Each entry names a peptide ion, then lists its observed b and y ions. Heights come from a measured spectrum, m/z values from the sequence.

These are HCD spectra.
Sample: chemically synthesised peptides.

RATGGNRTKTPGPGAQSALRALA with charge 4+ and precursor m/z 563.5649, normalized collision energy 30
279.14 = 3 [b6++]
357.19 = 4 [b7++]
380.88 = 5 [b11+++]
399.89 = 9 [b12+++]
415.25 = 2 [y8++]
430.28 = 11 [y4+]
432.24 = 11 [b13+++]
451.24 = 14 [b14+++]
471.77 = 5 [b9++]
474.92 = 41 [b15+++]
479.28 = 2 [y10++]
517.61 = 35 [b16+++]
522.29 = 13 [b10++]
527.80 = 12 [y11++]
543.36 = 27 [y5+]
546.62 = 7 [b17+++]
570.82 = 5 [b11++]
599.33 = 56 [b12++]
614.40 = 32 [y6+]
655.36 = 6 [y14++]
660.03 = 8 [b20+++]
675.37 = 4 [y21+++]
676.36 = 25 [b14++]
683.71 = 8 [b21+++]
701.43 = 100 [y7+]
711.88 = 39 [b15++]
713.38 = 4 [b7+]
721.40 = 8 [b22+++]
775.91 = 10 [b16++]
829.49 = 33 [y8+]
900.53 = 10 [y9+]
957.55 = 16 [y10+]
1111.62 = 3 [y12+]

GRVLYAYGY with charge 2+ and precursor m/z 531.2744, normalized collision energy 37
182.08 = 100 [y1+]
214.13 = 8 [b2+]
239.10 = 59 [y2+]
313.20 = 4 [b3+]
402.17 = 3 [y3+]
426.28 = 12 [b4+]
589.35 = 36 [b5+]
660.38 = 87 [b6+]
823.45 = 27 [b7+]
880.47 = 26 [b8+]

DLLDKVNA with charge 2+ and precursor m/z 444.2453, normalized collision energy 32
204.10 = 16 [y2+]
229.12 = 100 [b2+]
303.17 = 13 [y3+]
330.19 = 3 [y6++]
342.20 = 7 [b3+]
431.26 = 30 [y4+]
457.23 = 11 [b4+]
546.29 = 83 [y5+]
659.37 = 96 [y6+]
684.39 = 11 [b6+]
798.44 = 3 [b7+]

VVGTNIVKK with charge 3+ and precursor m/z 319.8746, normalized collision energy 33
147.11 = 83 [y1+]
199.14 = 19 [b2+]
275.21 = 100 [y2+]
301.21 = 5 [y5++]
351.73 = 7 [y6++]
357.21 = 7 [b4+]
374.28 = 74 [y3+]
380.24 = 7 [y7++]
487.36 = 32 [y4+]
601.40 = 37 [y5+]
702.45 = 10 [y6+]
759.47 = 36 [y7+]

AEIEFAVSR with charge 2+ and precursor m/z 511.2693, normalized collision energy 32
175.12 = 7 [y1+]
201.09 = 68 [b2+]
262.15 = 12 [y2+]
290.17 = 2 [y5++]
314.17 = 11 [b3+]
361.22 = 13 [y3+]
411.23 = 2 [y7++]
432.26 = 35 [y4+]
443.21 = 5 [b4+]
579.32 = 98 [y5+]
708.37 = 100 [y6+]
821.45 = 72 [y7+]
950.49 = 2 [y8+]

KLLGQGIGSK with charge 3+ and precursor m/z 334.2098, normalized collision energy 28
146.09 = 2 [y3++]
147.11 = 55 [y1+]
202.63 = 4 [y4++]
234.14 = 24 [y2+]
242.19 = 10 [b2+]
291.17 = 100 [y3+]
355.27 = 12 [b3+]
404.25 = 16 [y4+]
412.29 = 22 [b4+]
461.27 = 38 [y5+]
540.35 = 3 [b5+]
597.37 = 19 [b6+]
646.35 = 3 [y7+]

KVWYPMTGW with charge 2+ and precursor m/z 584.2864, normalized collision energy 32
205.10 = 100 [y1+]
228.17 = 7 [b2+]
262.12 = 88 [y2+]
337.69 = 4 [b5++]
363.17 = 32 [y3+]
414.25 = 19 [b3+]
494.21 = 7 [y4+]
577.31 = 65 [b4+]
591.26 = 75 [y5+]
674.37 = 5 [b5+]
754.32 = 15 [y6+]
805.41 = 17 [b6+]
906.45 = 13 [b7+]
963.48 = 18 [b8+]

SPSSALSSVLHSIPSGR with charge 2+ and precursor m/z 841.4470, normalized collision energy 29
175.12 = 4 [y1+]
185.09 = 10 [b2+]
232.14 = 3 [y2+]
272.12 = 6 [b3+]
319.17 = 3 [y3+]
359.16 = 5 [b4+]
416.23 = 100 [y4+]
430.19 = 19 [b5+]
529.31 = 17 [y5+]
543.28 = 20 [b6+]
570.31 = 5 [y11++]
616.34 = 37 [y6+]
626.85 = 6 [y12++]
630.31 = 6 [b7+]
662.37 = 4 [y13++]
705.89 = 9 [y14++]
717.34 = 4 [b8+]
749.40 = 12 [y15++]
753.40 = 54 [y7+]
754.39 = 20 [b16++]
797.93 = 9 [y16++]
816.41 = 5 [b9+]
866.48 = 45 [y8+]
929.49 = 6 [b10+]
965.55 = 18 [y9+]
1052.58 = 31 [y10+]
1066.55 = 15 [b11+]
1139.62 = 60 [y11+]
1153.58 = 12 [b12+]
1252.70 = 24 [y12+]
1266.67 = 18 [b13+]
1323.74 = 10 [y13+]
1410.77 = 4 [y14+]
1497.80 = 7 [y15+]

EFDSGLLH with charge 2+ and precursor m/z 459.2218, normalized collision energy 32
156.08 = 100 [y1+]
263.65 = 2 [y5++]
269.16 = 40 [y2+]
382.24 = 7 [y3+]
439.27 = 25 [y4+]
526.30 = 32 [y5+]
641.33 = 30 [y6+]